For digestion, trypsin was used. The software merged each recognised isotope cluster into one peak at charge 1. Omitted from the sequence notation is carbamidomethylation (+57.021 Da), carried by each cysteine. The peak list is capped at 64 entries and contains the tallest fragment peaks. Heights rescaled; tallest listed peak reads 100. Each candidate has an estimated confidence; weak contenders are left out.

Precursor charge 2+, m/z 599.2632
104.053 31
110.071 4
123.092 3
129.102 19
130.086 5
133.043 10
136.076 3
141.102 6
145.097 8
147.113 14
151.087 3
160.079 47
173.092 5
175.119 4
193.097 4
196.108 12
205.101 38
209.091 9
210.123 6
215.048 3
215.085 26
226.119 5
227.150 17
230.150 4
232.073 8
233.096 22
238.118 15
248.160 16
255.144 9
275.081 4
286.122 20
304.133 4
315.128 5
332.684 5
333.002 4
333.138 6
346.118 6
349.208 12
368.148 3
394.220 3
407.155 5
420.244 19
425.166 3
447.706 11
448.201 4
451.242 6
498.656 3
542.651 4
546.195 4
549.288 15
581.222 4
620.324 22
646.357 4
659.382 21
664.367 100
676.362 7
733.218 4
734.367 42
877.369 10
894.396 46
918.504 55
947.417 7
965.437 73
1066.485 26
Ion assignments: 147.11 is y1, 248.16 is y2, 349.21 is y3, 420.24 is y4, 549.29 is y5, 620.32 is y6, 734.37 is y7, 894.40 is y8, 447.71 is y8²⁺, 965.44 is y9, 1066.49 is y10, 233.10 is b2, 304.13 is b3, 129.10 is y1-H2O, 130.09 is y1-NH3, 230.15 is y2-H2O, 877.37 is y8-NH3, 947.42 is y9-H2O, 215.09 is b2-H2O, 286.12 is b3-H2O, 205.10 is a2, 145.10 is int. TA-CO, 173.09 is int. TA, 232.07 is int. AC, 275.08 is int. CN, 315.13 is int. NAE, 346.12 is int. ACN, 104.05 is imm. M, 133.04 is imm. C(cam)
Shortlist:
* MTACNAEATTK - 99%
Modified residues: only the fixed ones; Theoretical neutral mass: 1196.5166 Da; Bonds covered: 10 of 10; Precursor neutral mass: 1196.512 Da